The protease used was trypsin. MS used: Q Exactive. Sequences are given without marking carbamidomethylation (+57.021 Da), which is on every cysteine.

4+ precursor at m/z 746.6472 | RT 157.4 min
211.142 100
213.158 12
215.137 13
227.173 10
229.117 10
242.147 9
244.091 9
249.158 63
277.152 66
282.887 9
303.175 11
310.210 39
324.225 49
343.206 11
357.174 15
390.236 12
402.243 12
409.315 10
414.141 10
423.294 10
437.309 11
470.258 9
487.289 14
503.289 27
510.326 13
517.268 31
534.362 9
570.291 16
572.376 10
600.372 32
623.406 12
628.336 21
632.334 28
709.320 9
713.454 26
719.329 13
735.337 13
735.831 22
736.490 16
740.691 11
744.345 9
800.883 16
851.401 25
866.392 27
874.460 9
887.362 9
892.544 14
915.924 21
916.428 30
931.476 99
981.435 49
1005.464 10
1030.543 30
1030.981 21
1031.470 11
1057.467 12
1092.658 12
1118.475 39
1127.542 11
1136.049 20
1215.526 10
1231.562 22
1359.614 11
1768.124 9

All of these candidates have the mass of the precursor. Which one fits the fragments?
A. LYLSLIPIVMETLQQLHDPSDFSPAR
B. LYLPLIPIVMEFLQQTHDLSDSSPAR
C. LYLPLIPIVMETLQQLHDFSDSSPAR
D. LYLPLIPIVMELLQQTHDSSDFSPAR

The answer is C, LYLPLIPIVMETLQQLHDFSDSSPAR. Matches among the b and y ions: 3 for A, 12 for B, 18 for C and 13 for D.

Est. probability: 0.99
Interpreted peaks: 211.14 = internal LP, 213.16 = internal IV, 215.14 = internal TL, 227.17 = internal LI, 242.15 = internal LQ, 249.16 = a2+, 277.15 = b2+, 310.21 = internal PIV, 324.23 = internal LPL, 343.21 = y3+, 390.24 = b3+, 423.29 = internal IPIV, 437.31 = internal LPLI, 487.29 = b4+, 517.27 = y5+, 534.36 = internal PLIPI, 570.29 = internal PIVME, 572.38 = a5+, 600.37 = b5+, 713.45 = b6+, 719.33 = y7+, 735.34 = y13-H2O++, 735.83 = y13-NH3++, 744.35 = y13++, 800.88 = y14++, 851.40 = y15++, 866.39 = y8+, 915.92 = y16++, 916.43 = y16++ isotope, 1030.98 = y18++, 1118.48 = y10+, 1127.54 = y20-NH3++, 1136.05 = y20++, 1231.56 = y11+, 1359.61 = y12+